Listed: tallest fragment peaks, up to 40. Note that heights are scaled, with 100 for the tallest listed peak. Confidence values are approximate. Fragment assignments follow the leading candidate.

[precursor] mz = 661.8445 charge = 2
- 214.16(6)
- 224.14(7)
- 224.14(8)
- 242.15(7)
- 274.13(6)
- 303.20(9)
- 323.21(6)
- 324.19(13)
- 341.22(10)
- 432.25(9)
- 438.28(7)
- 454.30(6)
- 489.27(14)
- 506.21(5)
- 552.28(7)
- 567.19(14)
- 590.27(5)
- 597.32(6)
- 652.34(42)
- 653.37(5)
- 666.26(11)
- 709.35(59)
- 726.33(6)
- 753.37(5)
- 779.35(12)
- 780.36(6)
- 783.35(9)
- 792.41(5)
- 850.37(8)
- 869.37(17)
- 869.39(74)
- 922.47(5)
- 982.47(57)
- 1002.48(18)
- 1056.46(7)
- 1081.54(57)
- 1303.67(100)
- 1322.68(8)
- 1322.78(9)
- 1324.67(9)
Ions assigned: {"y3": 303.20, "y4": 432.25, "y5": 489.27, "y6": 652.34, "y7": 709.35, "y8": 869.39, "y9": 982.47, "y10": 1081.54, "b3": 341.22, "b4": 454.30, "b2-18": 224.14, "b3-18": 323.21, "b3-17": 324.19, "b9-18": 1002.48, "precursor": 1322.68}
Sequence: QIVLC[Carbamidomethyl]GYGEVGK
Confidence: confident
Modified residues: carbamidomethylation on C5; Mass error: +3.3 ppm; Share of listed intensity explained: 58%; Cleavages seen: 8 of 11; Observed mass: 1321.674 Da

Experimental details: For digestion, trypsin was used. For these measurements the instrument was timsTOF Pro.